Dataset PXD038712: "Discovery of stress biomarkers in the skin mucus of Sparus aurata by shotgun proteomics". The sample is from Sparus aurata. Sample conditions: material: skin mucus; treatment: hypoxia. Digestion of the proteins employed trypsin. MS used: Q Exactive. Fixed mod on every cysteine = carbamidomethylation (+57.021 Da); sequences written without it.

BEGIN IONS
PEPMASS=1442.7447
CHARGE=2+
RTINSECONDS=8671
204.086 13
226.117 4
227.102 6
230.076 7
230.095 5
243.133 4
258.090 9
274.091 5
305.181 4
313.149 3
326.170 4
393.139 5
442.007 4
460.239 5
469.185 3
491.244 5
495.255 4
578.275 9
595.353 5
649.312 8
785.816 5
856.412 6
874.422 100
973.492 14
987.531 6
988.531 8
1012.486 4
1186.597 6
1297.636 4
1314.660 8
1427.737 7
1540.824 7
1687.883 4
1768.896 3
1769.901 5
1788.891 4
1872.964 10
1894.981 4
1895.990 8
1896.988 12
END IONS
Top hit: ELPCPNTSIGQFLIQNVVPQASGESAK
Estimated confidence: 0.90
Alternative assignments: -
Mods: only the fixed ones
Chemical formula: C125H202N34O42S
Monoisotopic mass: 2883.4437 Da
Mass error: +10.8 ppm
Share of listed intensity explained: 65%
Neutral mass: 2883.475 Da
What each peak is: 874.42 is y9+ | 973.49 is y10+ | 1872.96 is y18+ | 258.09 is int(PC) | 578.28 is y6+ | 649.31 is y7+ | 1314.66 is y13+ | 1540.82 is y15+ | 1427.74 is y14+ | 1186.60 is y12+ | 856.41 is y9-H2O+ | 230.10 is int(PC-CO) | 491.24 is y5+ | 1297.64 is y13-NH3+ | 243.13 is b2+ | 1687.88 is y16+ | 305.18 is y3+ | 226.12 is int(PQ) | 313.15 is int(PNT) | 469.19 is int(PCPN)